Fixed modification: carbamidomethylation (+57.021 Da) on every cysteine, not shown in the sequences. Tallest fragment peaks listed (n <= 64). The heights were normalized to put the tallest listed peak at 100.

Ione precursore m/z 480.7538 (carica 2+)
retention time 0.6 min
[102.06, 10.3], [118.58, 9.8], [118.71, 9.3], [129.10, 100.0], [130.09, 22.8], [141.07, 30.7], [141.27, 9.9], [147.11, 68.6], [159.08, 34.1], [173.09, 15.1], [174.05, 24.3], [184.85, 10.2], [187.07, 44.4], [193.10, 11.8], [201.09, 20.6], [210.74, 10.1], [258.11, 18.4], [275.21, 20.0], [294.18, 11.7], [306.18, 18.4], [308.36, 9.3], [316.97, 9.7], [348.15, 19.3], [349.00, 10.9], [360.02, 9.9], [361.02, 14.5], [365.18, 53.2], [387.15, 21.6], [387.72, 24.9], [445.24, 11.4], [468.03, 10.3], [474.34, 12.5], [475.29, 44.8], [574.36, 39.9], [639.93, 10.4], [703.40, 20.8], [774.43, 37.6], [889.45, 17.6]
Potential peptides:
- ADAEVAEKK, 99%
Modifications: none
Chemical formula: C40H69N11O16
Calculated mass: 959.4924 Da
Mass error: +0.7 ppm
Matched intensity: 65%
Bonds covered: 7 of 8
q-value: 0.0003
Order not fixed by the main ion series: A6-E7
Assignments: 129.10: y1-H2O+, 147.11: y1+, 475.29: y4+, 187.07: b2+, 574.36: y5+, 774.43: y7+, 159.08: a2+, 387.72: y7++, 130.09: y1-NH3+, 387.15: b4+, 703.40: y6+, 201.09: AE internal, 275.21: y2+, 258.11: b3+, 889.45: y8+, 173.09: AE-CO internal, 445.24: y8++, 102.06: Imm-E

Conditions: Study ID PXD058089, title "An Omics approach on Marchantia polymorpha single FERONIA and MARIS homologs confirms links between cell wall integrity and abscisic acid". The sample analysed here came from Marchantia polymorpha. The protease here was trypsin. MS/MS on Q Exactive Plus, fragmentation by HCD.